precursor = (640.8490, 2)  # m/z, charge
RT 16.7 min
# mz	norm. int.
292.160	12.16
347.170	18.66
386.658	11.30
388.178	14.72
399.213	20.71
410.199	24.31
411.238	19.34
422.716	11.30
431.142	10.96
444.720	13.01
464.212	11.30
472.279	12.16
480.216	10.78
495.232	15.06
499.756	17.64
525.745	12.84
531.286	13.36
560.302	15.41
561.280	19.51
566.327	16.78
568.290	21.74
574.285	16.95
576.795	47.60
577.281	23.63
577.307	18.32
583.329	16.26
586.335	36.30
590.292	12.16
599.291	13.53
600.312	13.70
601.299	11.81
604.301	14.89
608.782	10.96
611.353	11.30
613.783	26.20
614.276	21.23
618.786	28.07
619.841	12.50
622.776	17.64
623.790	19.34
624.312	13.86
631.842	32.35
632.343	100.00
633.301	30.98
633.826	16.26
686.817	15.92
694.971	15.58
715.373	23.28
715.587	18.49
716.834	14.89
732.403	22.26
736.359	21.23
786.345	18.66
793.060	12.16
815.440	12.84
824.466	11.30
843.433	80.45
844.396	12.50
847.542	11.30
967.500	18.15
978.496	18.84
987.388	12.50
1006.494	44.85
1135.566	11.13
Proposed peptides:
* RTLTNEQYKK [99%]
Modifications: none
Chemical formula: C55H93N17O18
Calculated mass: 1279.6884 Da
Intensity explained: 31%
Backbone bonds with an ion: 5 of 9
Measured neutral mass: 1279.683 Da
Order not shown by the fragments: R1-T4
Ions assigned:
566.327  y4
472.279  b4
586.335  b5
715.373  b6
843.433  b7
1006.494  b8
495.232  b8-NH3(2+)
815.440  a7
978.496  a8
631.842  precursor-H2O(2+)
632.343  precursor-NH3(2+)

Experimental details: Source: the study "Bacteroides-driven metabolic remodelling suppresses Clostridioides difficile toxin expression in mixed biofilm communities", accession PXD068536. Organism: Phocaeicola dorei CL02T00C15. Experimental condition: strain: CL02T00C15; medium: SAB+ broth. The proteins had been digested by trypsin. Instrument used: timsTOF Pro.